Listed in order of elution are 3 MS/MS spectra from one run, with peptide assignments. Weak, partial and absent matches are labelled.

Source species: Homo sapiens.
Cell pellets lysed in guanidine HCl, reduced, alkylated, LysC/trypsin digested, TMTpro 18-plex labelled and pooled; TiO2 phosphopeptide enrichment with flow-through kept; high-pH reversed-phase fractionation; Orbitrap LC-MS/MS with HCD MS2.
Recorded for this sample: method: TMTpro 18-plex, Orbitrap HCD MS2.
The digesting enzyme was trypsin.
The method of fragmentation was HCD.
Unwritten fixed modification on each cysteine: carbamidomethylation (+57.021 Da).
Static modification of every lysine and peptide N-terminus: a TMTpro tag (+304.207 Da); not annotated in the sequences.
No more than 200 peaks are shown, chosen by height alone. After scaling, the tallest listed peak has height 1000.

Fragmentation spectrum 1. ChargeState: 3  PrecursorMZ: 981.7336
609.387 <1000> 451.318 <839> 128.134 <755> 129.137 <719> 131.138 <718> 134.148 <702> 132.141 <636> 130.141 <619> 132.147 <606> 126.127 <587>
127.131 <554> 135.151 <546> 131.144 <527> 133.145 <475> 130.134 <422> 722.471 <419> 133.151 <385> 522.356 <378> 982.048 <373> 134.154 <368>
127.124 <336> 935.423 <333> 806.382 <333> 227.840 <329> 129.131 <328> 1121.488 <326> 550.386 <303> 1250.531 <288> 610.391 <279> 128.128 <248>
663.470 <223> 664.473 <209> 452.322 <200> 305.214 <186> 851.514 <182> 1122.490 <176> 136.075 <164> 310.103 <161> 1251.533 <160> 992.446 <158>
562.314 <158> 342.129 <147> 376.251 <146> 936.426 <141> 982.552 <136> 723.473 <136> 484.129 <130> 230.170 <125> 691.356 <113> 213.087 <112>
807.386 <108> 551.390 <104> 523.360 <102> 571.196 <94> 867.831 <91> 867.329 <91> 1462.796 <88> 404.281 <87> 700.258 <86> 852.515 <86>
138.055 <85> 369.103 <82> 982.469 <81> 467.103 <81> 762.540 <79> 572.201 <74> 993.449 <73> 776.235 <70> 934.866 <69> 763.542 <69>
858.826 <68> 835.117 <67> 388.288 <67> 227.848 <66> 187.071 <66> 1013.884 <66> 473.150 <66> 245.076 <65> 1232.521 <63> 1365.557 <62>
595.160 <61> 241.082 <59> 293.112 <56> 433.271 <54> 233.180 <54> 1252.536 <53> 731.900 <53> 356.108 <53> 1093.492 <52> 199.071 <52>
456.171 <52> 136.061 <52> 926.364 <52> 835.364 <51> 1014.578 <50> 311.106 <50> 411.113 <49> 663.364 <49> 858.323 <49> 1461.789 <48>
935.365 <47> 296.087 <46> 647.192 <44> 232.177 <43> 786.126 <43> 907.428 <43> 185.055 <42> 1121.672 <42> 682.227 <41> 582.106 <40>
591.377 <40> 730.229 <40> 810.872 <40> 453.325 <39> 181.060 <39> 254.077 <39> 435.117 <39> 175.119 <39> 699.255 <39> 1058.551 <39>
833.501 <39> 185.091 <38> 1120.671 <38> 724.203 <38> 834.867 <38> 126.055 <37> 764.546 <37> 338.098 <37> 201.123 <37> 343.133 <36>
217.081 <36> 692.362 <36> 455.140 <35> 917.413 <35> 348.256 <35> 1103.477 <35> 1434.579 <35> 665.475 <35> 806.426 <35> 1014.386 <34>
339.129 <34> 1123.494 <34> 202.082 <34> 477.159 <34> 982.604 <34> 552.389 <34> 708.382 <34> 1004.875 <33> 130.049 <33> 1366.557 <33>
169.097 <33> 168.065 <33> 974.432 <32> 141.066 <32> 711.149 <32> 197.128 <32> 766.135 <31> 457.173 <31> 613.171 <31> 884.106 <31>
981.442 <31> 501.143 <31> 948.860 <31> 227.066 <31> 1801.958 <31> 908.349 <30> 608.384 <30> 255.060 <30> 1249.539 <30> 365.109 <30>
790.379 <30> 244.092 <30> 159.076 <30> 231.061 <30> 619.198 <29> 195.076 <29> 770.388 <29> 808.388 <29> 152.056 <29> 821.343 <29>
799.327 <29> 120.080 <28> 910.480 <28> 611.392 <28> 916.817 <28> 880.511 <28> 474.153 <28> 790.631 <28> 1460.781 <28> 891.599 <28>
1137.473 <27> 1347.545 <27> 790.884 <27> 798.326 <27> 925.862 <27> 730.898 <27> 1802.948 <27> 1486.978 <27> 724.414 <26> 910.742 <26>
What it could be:
- AGEEDEGEEDS(ph)DS(ph)DYEISAK - probable, 95%
Mods: phosphorylation on S11 and phosphorylation on S13 | Calculated mass: 2942.1764 Da | Intensity explained: 70% | Cleavages seen: 16 of 19
Annotation:
126.127: reporter
127.124: reporter
127.131: reporter
128.128: reporter
128.134: reporter
129.131: reporter
129.137: reporter
130.134: reporter
130.141: reporter
131.138: reporter
131.144: reporter
132.141: reporter
132.147: reporter
133.145: reporter
133.151: reporter
134.148: reporter
134.154: reporter
135.151: reporter
136.075: immonium Y
141.066: int SA-H2O
159.076: int SA
187.071: int GE
201.123: int IS
217.081: int ED-CO
227.066: int ED-H2O
245.076: int ED
293.112: int YE
305.214: cleaved tag
348.256: a1
376.251: b1
433.271: b2
451.318: y1
452.322: y1 13C
453.325: y1 13C2
522.356: y2
523.360: y2 13C
562.314: b3
591.377: y3-H2O
609.387: y3
610.391: y3 13C
611.392: y3 13C2
663.364: a4
691.356: b4
692.362: b4 13C
722.471: y4
723.473: y4 13C
806.382: b5
807.386: b5 13C
808.388: b5 13C2
833.501: y5-H2O
851.514: y5
852.515: y5 13C
907.428: a6
917.413: b6-H2O
935.423: b6
936.426: b6 13C
974.432: b7-H2O
992.446: b7
993.449: b7 13C
1004.875: y14^2
1014.578: y6
1093.492: a8
1103.477: b8-H2O
1121.488: b8
1122.490: b8 13C
1123.494: b8 13C2
1232.521: b9-H2O
1250.531: b9
1251.533: b9 13C
1252.536: b9 13C2
1347.545: b10-H2O
1365.557: b10
1366.557: b10 13C
1434.579: b11-H3PO4

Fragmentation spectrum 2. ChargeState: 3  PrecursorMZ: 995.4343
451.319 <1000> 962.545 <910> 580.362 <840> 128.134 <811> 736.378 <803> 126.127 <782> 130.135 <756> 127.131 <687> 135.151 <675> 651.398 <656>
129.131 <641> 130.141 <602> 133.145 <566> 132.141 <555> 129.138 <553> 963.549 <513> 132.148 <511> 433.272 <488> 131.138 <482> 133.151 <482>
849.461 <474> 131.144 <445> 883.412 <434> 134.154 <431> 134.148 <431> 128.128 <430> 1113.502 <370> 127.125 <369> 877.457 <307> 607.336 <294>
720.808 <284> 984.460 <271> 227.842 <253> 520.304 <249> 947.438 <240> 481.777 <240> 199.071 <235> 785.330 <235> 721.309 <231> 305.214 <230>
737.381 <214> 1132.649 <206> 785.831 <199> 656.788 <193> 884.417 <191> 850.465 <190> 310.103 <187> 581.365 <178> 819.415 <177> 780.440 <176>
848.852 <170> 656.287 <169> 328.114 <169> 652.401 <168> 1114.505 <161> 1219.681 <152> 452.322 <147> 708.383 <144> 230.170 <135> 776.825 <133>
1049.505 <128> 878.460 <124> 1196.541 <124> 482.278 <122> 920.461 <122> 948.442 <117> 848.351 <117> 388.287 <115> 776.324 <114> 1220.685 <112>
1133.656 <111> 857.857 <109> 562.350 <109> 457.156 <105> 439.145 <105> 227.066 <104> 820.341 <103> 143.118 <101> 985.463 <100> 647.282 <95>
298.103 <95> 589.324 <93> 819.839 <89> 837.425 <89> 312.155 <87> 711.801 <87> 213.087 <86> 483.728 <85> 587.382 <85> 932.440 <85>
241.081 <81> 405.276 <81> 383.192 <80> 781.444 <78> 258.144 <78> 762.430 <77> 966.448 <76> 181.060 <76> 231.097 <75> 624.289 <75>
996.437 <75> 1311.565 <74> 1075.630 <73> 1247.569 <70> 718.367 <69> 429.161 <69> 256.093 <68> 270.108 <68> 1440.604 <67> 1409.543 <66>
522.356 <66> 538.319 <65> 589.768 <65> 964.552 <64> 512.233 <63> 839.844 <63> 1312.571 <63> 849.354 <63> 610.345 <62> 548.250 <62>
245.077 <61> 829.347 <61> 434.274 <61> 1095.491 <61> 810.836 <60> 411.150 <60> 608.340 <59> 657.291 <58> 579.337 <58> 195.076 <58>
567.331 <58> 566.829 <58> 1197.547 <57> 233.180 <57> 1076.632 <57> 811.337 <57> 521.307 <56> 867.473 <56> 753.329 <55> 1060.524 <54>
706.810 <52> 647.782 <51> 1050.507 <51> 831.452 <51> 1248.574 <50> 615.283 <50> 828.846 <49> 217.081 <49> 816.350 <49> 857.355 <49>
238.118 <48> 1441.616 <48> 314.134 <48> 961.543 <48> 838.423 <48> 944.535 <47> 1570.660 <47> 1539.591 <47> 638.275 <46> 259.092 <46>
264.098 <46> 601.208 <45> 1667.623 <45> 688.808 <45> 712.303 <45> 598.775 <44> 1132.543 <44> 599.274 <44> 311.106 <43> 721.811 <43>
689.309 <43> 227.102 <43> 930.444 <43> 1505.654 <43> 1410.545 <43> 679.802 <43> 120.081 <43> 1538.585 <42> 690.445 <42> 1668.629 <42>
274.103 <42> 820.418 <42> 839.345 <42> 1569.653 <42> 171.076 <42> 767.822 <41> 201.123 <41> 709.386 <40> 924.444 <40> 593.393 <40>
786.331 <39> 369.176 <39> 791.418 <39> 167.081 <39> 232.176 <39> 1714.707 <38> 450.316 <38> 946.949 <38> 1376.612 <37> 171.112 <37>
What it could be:
- QSSEM(ox)TET(ph)DEESGILS(ph)EAEK - probable, 85%
- QSSEM(ox)T(ph)ETDEESGILS(ph)EAEK - unlikely, 10%
Localization is not certain.
Mods: oxidation on M5, phosphorylation on T8 and phosphorylation on S16 | Calculated mass: 2983.2791 Da | Intensity explained: 76% | Cleavages seen: 16 of 19
Annotation (top candidate):
126.127: reporter
127.125: reporter
127.131: reporter
128.128: reporter
128.134: reporter
129.131: reporter
129.138: reporter
130.135: reporter
130.141: reporter
131.138: reporter
131.144: reporter
132.141: reporter
132.148: reporter
133.145: reporter
133.151: reporter
134.148: reporter
134.154: reporter
135.151: reporter
143.118: int GI-CO
171.112: int GI
199.071: int SE-H2O
213.087: int TE-H2O
217.081: int SE
227.066: int DE-H2O
231.097: int TE
241.081: int EE-H2O
245.077: int DE
256.093: int ESG-H2O
258.144: int SGI
259.092: int EE
274.103: int ESG
305.214: cleaved tag
405.276: a1
433.272: b1
434.274: b1 13C
451.319: y1
452.322: y1 13C
481.777: y6-H3PO4^2
482.278: y6-H3PO4^2 13C
520.304: b2
521.307: b2 13C
538.319: y7-H3PO4^2
562.350: y2-H2O
566.829: y8-H3PO4^2
567.331: y8-H3PO4^2 13C
579.337: a3
580.362: y2
581.365: y2 13C
589.324: b3-H2O
607.336: b3
608.340: b3 13C
610.345: y9-H3PO4^2
651.398: y3
652.401: y3 13C
708.383: a4
709.386: a4 13C
718.367: b4-H2O
736.378: b4
737.381: b4 13C
762.430: y4-H2O
780.440: y4
781.444: y4 13C
819.415: b5-CH4SO
820.418: b5-CH4SO 13C
849.461: y5-H3PO4
850.465: y5-H3PO4 13C
883.412: b5
884.417: b5 13C
920.461: b6-CH4SO
947.438: y5
948.442: y5 13C
962.545: y6-H3PO4
963.549: y6-H3PO4 13C
964.552: y6-H3PO4 13C2
966.448: b6-H2O
984.460: b6
985.463: b6 13C
1049.505: b7-CH4SO
1050.507: b7-CH4SO 13C
1060.524: y6
1075.630: y7-H3PO4
1076.632: y7-H3PO4 13C
1095.491: b7-H2O
1113.502: b7
1114.505: b7 13C
1132.649: y8-H3PO4
1133.656: y8-H3PO4 13C
1196.541: b8-H3PO4
1197.547: b8-H3PO4 13C
1219.681: y9-H3PO4
1220.685: y9-H3PO4 13C
1311.565: b9-H3PO4
1312.571: b9-H3PO4 13C
1409.543: b9
1410.545: b9 13C
1440.604: b10-H3PO4
1441.616: b10-H3PO4 13C
1538.585: b10
1539.591: b10 13C
1569.653: b11-H3PO4
1570.660: b11-H3PO4 13C
1667.623: b11
1668.629: b11 13C

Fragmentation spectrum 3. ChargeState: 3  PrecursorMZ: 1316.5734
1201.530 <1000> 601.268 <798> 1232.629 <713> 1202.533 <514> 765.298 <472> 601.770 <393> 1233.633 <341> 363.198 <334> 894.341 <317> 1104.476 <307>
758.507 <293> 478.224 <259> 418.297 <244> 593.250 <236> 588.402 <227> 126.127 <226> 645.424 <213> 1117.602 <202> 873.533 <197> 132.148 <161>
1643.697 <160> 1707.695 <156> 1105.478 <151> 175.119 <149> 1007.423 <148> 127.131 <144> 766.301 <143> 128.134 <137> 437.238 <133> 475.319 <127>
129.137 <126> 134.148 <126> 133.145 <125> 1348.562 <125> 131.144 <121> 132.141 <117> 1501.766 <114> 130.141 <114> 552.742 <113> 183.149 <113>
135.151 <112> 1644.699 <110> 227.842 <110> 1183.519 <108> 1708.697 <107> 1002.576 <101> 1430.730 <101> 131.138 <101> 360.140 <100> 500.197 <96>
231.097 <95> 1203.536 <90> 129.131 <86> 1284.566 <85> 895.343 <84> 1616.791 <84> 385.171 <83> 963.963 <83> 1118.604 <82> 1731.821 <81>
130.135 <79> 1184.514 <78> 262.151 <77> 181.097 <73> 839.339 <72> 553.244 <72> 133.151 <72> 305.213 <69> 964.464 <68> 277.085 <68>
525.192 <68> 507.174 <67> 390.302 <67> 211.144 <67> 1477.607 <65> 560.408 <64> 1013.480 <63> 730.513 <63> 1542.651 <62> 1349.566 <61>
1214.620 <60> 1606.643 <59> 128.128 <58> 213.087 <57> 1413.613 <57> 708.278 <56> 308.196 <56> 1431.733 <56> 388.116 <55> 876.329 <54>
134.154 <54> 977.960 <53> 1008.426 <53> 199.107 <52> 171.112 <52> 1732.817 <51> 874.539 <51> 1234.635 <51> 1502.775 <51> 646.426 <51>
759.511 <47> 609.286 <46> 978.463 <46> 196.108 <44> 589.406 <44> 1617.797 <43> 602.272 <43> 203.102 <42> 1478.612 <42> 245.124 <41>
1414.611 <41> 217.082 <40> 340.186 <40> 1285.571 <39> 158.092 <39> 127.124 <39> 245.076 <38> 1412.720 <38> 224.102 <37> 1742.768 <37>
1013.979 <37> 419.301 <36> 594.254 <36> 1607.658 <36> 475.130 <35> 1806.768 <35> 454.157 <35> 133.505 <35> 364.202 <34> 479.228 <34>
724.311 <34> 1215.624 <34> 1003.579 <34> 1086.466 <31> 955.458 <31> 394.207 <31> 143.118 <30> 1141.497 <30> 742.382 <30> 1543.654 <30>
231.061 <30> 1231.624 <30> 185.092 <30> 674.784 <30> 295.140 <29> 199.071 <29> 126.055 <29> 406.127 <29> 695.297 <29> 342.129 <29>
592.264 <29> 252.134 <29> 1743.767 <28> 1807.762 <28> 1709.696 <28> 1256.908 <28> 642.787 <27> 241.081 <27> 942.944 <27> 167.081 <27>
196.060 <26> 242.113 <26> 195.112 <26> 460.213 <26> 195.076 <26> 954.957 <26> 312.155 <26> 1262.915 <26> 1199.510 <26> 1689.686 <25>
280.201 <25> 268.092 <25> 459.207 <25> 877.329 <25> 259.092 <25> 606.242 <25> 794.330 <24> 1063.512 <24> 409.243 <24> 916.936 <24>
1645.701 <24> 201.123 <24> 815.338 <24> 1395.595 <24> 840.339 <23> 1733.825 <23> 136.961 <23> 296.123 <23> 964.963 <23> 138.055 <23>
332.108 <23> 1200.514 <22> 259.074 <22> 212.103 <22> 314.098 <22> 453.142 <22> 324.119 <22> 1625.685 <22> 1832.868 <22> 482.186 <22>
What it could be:
- LGLGIDEDDPTADDTS(ph)AAVTEEM(ox)PPLEGDDDTSR - likely, 65%
- LGLGIDEDDPTADDT(ph)SAAVTEEM(ox)PPLEGDDDTSR - unlikely, 35%
Localization is not certain.
Annotation (top candidate):
126.127: reporter
127.124: reporter
127.131: reporter
128.128: reporter
128.134: reporter
129.131: reporter
129.137: reporter
130.135: reporter
130.141: reporter
131.138: reporter
131.144: reporter
132.141: reporter
132.148: reporter
133.145: reporter
133.151: reporter
134.148: reporter
134.154: reporter
135.151: reporter
143.118: int GL-CO
158.092: y1-NH3
171.112: int GL
175.119: y1
181.097: int PT-H2O
183.149: int PL-CO
185.092: int DP-CO
195.112: int PP
199.071: int DT-H2O
199.107: int PT
201.123: int VT
203.102: int TE-CO
211.144: int PL
213.087: int DP
217.082: int DT
231.061: int DD
231.097: int TE
241.081: int EE-H2O
245.076: int DE
245.124: y2-NH3
259.074: int EM(ox)-H2O
259.092: int EE
262.151: y2
277.085: int EM(ox)
305.213: cleaved tag
308.196: int PPL
314.098: int DDT-H2O
332.108: int DDT
340.186: int PLE
342.129: int TEE-H2O
360.140: int TEE
363.198: y3
364.202: y3 13C
385.171: int DPTA
388.116: int EEM(ox)-H2O
390.302: a1
406.127: int EEM(ox)
418.297: b1
419.301: b1 13C
437.238: int PPLE
459.207: int VTEE
460.213: y4-H2O
475.130: int DEDD
475.319: b2
478.224: y4
479.228: y4 13C
500.197: int PTADD
507.174: int TEEM(ox)
552.742: y10^2
553.244: y10^2 13C
560.408: a3
588.402: b3
589.406: b3 13C
592.264: y11-H2O^2
593.250: y5
594.254: y5 13C
601.268: y11^2
601.770: y11^2 13C
602.272: y11^2 13C2
609.286: int PPLEGD
642.787: y12-CH4SO^2
645.424: b4
646.426: b4 13C
674.784: y12^2
708.278: y6
730.513: a5
758.507: b5
759.511: b5 13C
765.298: y7
766.301: y7 13C
873.533: b6
874.539: b6 13C
876.329: y8-H2O
877.329: y8-H2O 13C
894.341: y8
895.343: y8 13C
1002.576: b7
1003.579: b7 13C
1007.423: y9
1008.426: y9 13C
1086.466: y10-H2O
1104.476: y10
1105.478: y10 13C
1117.602: b8
1118.604: b8 13C
1183.519: y11-H2O
1184.514: y11-H2O 13C
1201.530: y11
1202.533: y11 13C
1203.536: y11 13C2
1214.620: b9-H2O
1215.624: b9-H2O 13C
1232.629: b9
1233.633: b9 13C
1234.635: b9 13C2
1284.566: y12-CH4SO
1285.571: y12-CH4SO 13C
1348.562: y12
1349.566: y12 13C
1412.720: b11-H2O
1413.613: y13-CH4SO
1414.611: y13-CH4SO 13C
1430.730: b11
1431.733: b11 13C
1477.607: y13
1478.612: y13 13C
1501.766: b12
1502.775: b12 13C
1542.651: y14-CH4SO
1543.654: y14-CH4SO 13C
1606.643: y14
1607.658: y14 13C
1616.791: b13
1617.797: b13 13C
1643.697: y15-CH4SO
1644.699: y15-CH4SO 13C
1645.701: y15-CH4SO 13C2
1689.686: y15-H2O
1707.695: y15
1708.697: y15 13C
1709.696: y15 13C2
1731.821: b14
1732.817: b14 13C
1733.825: b14 13C2
1742.768: y16-CH4SO
1743.767: y16-CH4SO 13C
1806.768: y16
1807.762: y16 13C
1832.868: b15